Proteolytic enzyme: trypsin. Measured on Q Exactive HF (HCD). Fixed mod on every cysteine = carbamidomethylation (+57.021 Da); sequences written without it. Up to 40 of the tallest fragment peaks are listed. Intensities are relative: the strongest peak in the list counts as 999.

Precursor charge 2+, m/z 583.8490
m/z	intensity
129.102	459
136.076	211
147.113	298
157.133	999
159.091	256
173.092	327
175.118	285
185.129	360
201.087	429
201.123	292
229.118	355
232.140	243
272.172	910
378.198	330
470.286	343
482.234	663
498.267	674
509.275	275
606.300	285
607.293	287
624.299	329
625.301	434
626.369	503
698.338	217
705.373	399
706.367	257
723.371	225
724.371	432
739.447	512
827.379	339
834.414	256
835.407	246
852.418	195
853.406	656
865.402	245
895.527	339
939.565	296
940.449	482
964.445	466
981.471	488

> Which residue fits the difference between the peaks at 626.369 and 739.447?
The distance between the peaks is 113.078, which fits the residue mass of leucine or isoleucine (L/I), 113.084.

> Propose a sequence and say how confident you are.
AGVSLLKPEPR
Reliability: high, 99%
Not ruled out: none close

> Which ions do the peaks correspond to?
y1 175.118 | y2 272.172 | y8^2+ 470.286 | y4 498.267 | y5 626.369 | y6 739.447 | b9 895.527 | y8 939.565

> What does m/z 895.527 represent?
The peak at m/z 895.527 is assigned to b9, which represents the first 9 residues (AGVSLLKPE), charge 1+.

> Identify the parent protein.
Putative abhydrolase domain-containing protein 16A-like (SMAX5B_012120, A0A2U9AXN1), residues 687 to 697 (other genes whose proteins hold it: 2).

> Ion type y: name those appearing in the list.
y1, y2, y4, y5, y6 and y8.